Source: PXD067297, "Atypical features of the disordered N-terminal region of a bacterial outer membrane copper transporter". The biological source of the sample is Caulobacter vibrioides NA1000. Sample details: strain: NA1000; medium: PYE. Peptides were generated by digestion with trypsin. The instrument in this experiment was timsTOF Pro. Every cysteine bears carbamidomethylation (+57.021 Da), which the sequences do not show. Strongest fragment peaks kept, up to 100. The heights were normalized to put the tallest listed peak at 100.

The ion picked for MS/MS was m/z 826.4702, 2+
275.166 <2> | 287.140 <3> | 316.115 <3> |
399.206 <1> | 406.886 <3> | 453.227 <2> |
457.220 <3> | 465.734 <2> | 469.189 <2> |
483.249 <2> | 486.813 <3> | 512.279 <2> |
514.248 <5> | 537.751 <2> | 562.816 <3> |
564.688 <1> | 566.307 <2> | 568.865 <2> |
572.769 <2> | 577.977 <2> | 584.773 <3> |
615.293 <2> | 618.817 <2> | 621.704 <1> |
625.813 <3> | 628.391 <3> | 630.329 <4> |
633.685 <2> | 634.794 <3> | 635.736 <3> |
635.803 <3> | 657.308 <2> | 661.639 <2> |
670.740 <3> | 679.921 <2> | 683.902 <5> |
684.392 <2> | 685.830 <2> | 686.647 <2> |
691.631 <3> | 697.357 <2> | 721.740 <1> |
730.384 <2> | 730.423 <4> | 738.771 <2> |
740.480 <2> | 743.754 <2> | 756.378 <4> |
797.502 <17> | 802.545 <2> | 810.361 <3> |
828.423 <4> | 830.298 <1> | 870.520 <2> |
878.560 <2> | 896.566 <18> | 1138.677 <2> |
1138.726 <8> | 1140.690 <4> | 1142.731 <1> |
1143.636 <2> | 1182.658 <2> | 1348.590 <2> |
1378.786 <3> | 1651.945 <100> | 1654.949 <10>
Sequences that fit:
* VGEEVEIVGIRPVQK	90%
Chemical formula: C73H126N20O23
Bonds covered: 6 of 14
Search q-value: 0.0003
Protein match: Elongation factor Tu (tufA, Q99QM0)
Position in protein: 241-255
Organism: Caulobacter vibrioides
Residues the ladder does not order: V1-E3, E4-V5, E6-I7, I10-V13, Q14-K15
Ions assigned:
mz,ion
275.166,y2
514.248,b5
683.902,y12++
740.480,y6
756.378,b7
797.502,y7
896.566,y8
1138.677,y10